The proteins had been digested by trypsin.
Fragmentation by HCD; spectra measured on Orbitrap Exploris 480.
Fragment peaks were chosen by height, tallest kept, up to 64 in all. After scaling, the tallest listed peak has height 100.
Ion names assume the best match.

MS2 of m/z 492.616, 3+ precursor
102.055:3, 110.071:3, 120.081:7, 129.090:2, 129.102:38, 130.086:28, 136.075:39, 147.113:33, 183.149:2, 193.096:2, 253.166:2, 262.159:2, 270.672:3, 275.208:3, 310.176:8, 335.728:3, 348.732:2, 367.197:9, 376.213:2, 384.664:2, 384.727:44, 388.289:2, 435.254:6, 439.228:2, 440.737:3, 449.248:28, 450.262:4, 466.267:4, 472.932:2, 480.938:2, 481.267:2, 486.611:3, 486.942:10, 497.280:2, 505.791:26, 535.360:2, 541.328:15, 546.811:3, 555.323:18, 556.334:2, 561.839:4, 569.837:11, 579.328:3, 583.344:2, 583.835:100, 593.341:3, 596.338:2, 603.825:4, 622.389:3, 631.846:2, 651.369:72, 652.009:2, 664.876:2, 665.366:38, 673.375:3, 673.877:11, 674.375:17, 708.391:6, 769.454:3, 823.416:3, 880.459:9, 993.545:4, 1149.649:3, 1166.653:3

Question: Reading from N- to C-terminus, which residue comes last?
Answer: K, lysine.

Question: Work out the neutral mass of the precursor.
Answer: 1474.826 Da. Working: subtract the proton mass 1.00728 from the m/z, then multiply by 3.

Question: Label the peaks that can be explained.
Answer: 102.055 imm(E), 129.102 y1-H2O, 130.086 y1-NH3, 136.075 imm(Y), 147.113 y1, 253.166 b2-NH3, 262.159 b4-NH3++, 270.672 b4++, 310.176 y2, 367.197 y3, 376.213 b6-NH3++, 384.727 b6++, 440.737 b7-NH3++, 449.248 b7++, 466.267 y4, 486.611 p-H2O+++, 486.942 p-NH3+++, 497.280 b8-NH3++, 505.791 b8++, 546.811 y9++, 555.323 b9++, 583.835 b10++, 603.825 y10++, 665.366 b11++, 708.391 y6, 823.416 y7, 880.459 b7-NH3, 993.545 b8-NH3, 1166.653 b10

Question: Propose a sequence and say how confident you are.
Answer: LRNRLDELVGYK
ID confidence: confident

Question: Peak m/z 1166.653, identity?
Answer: That's b10 at m/z 1166.653, in other words the first 10 residues (LRNRLDELVG), charge 1+.

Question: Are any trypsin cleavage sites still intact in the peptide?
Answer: The peptide has 2, after R2 and R4.

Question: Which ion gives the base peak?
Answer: The ion at m/z 583.835 is b10++, corresponding to the first 10 residues (LRNRLDELVG), charge 2+.